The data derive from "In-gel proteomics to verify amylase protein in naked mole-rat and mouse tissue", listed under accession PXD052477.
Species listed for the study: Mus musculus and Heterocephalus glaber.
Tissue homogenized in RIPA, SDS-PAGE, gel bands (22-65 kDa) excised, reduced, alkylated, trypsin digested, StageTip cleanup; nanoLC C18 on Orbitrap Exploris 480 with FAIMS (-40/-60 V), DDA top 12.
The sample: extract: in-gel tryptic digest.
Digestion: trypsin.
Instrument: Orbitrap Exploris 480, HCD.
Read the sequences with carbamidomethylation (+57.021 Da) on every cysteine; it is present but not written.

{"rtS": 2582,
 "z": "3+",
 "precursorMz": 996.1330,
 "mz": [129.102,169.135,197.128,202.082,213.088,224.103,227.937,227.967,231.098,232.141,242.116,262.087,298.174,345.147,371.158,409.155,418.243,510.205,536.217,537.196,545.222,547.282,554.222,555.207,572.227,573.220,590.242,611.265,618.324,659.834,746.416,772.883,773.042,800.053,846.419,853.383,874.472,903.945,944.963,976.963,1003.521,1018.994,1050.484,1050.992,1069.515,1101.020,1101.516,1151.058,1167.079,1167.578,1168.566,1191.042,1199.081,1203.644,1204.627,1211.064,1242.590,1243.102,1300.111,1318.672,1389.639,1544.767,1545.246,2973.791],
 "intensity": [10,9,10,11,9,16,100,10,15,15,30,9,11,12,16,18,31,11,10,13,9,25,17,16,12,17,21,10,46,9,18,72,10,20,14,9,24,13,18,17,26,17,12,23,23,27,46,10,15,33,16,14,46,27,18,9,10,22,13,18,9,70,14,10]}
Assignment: GTTENSPVTFM(ox)NFPEDSLEQKAESVGR, probability 99%
Molecular formula: C126H196N34O48S | Calculated mass: 2985.3662 Da | Precursor mass error: +3.7 ppm | Share of listed intensity explained: 66% | Residues whose order the peaks leave open: G1-N5, P7-V8, M11-N12, P14-E15, S17-L18, S24-V25, G26-R27
Fragment assignments: {"y14(2+)": 772.88, "y14": 1544.77, "y19(2+) 13C": 1101.52, "y21(2+)": 1199.08, "y6": 618.32, "y21-CH4SO(2+) 13C": 1167.58, "y4": 418.24, "b3-H2O": 242.12, "y19(2+)": 1101.02, "y11": 1203.64, "y9": 1003.52, "y5": 547.28, "y8": 874.47, "y18(2+) 13C": 1050.99, "y22(2+) 13C": 1243.10, "b6": 590.24, "y12": 1318.67, "y17-CH4SO(2+)": 944.96, "y7": 746.42, "internal-FM(ox)N": 409.16, "y17(2+)": 976.96, "b6-NH3": 573.22, "b4-H2O": 371.16, "y21-CH4SO(2+)": 1167.08, "y2": 232.14, "internal-TE": 231.10, "y15(2+)": 846.42, "b6-H2O": 572.23, "y18(2+)": 1050.48, "internal-NS": 202.08, "internal-TFM(ox)N": 510.21, "y22(2+)": 1242.59, "internal-PV": 197.13, "internal-TE-H2O": 213.09, "y12(2+)": 659.83, "internal-PV-CO": 169.14, "internal-M(ox)N": 262.09}